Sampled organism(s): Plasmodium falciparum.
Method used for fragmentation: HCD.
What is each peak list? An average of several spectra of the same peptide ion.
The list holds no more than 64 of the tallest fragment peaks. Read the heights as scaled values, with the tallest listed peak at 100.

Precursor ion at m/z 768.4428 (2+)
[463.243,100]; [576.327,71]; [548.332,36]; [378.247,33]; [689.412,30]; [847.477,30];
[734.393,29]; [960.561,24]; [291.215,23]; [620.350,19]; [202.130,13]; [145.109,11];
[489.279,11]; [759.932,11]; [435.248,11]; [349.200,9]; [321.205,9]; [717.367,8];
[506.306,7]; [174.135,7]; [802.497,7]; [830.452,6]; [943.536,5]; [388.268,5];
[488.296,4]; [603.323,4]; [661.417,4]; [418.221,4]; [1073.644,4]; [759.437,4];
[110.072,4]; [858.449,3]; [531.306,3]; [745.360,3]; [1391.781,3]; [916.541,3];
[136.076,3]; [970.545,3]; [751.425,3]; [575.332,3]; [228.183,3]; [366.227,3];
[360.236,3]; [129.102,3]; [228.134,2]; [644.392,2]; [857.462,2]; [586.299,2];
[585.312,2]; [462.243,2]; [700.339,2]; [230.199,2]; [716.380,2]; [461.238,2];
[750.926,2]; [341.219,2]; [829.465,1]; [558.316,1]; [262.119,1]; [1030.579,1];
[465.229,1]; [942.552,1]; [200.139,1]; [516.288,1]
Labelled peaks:
ion	m/z
y_1 +K[iTRAQ4plex]	291.215
y_2 +S	378.247
y_3 +Q	506.306
y_4 +N	620.350
y_5 +N	734.393
y_6 +L	847.477
y_7 +L	960.561
y_8 +I	1073.644
b_1 +[iTRAQ4plex]-G	202.130
b_2 +F	349.200
b_3 +N	463.243
b_4 +I	576.327
b_5 +L	689.412
b_6 +L	802.497
b_7 +N	916.541
b_8 +N	1030.579
y_2-H2O	360.236
y_3-H2O	488.296
y_3-NH3	489.279
y_4-NH3	603.323
y_5-H2O	716.380
y_5-NH3	717.367
y_6-H2O	829.465
y_6-NH3	830.452
y_7-H2O	942.552
y_7-NH3	943.536
b_4-H2O	558.316
a_1	174.135
a_2	321.205
a_3	435.248
a_4	548.332
a_5	661.417
precursor-H2O^2	759.437
precursor-NH3^2	759.932
internal NI-CO	200.139
internal NI	228.134
internal FN	262.119
internal NIL	341.219
intact tag	145.109
Call: [iTRAQ4plex]-GFNILLNNQSK[iTRAQ4plex]
Estimated probability: 0.99
Monoisotopic mass: 1534.8711 Da; Backbone bonds with an ion: 10 of 10